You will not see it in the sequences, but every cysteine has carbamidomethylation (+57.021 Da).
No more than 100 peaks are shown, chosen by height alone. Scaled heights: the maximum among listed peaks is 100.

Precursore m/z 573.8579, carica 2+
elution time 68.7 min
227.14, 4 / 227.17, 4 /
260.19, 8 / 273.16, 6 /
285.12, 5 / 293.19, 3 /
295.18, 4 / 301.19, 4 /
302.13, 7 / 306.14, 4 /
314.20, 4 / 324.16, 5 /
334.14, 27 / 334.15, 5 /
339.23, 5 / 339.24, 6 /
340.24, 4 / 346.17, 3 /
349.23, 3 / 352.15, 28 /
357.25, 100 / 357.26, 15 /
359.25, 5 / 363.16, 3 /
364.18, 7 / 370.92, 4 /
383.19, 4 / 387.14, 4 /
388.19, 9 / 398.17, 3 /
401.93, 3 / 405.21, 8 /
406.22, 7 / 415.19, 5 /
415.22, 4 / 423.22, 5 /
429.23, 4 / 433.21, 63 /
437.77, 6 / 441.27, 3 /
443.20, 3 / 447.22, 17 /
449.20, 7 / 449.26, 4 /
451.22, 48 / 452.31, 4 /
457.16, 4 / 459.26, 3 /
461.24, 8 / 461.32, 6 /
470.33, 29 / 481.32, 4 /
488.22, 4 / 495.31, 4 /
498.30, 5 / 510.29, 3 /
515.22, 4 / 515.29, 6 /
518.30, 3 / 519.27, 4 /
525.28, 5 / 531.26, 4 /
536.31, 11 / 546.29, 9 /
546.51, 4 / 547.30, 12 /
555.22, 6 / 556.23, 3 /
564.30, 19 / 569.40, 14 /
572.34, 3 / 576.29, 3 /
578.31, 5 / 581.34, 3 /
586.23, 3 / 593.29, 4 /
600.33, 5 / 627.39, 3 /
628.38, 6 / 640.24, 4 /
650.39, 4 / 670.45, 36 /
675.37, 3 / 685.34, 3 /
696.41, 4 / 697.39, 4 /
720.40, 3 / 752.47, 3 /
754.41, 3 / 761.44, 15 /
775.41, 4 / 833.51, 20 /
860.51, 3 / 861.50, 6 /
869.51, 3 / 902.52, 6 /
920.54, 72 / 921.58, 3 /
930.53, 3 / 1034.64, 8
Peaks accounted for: b(2) = 227.17; y(2) = 260.19; int(SYT-H2O) = 334.14; y(3)-H2O = 339.24; int(SYT) = 352.15; y(3) = 357.25; int(ISY) = 364.18; int(SYTV) = 451.22; b(4)-H2O = 459.26; y(4) = 470.33; y(5) = 569.40; b(5) = 578.31; y(6) = 670.45; y(7) = 833.51; b(8)-H2O = 869.51; y(8)-H2O = 902.52; y(8) = 920.54
Rank 1: LISYTVIPLK - 0.99
PTMs: none; Elemental formula: C56H95N11O14; Theoretical neutral mass: 1145.7060 Da; Error: -4.1 ppm; Explained intensity: 46%; Bonds covered: 7 of 9

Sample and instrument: Digestion was done with trypsin. Instrument = timsTOF Pro.